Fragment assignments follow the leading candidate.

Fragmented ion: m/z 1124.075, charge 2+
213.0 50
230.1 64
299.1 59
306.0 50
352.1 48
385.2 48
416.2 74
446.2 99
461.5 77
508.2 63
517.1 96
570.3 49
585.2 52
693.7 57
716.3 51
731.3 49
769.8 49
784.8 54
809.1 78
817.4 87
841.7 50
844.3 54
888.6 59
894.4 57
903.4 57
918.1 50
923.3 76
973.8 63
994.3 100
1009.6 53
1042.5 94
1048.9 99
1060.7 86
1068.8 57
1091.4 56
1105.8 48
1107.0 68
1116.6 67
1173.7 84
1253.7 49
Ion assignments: y6 = 716.3, y7 = 817.4, b5 = 570.3, b3-H2O = 352.1
Matches:
1. QIQVTTDTGMQNLTVNLQSR (prob. 60%)
Observed mass: 2246.135 Da

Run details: In terms of species, the sample is from Trichodesmium erythraeum IMS101. Experimental condition: strain: IMS101. Protein digestion was performed with trypsin. The experiment used Orbitrap Fusion as its mass spectrometer. Low-resolution MS/MS; allow 0.5 m/z on fragment masses.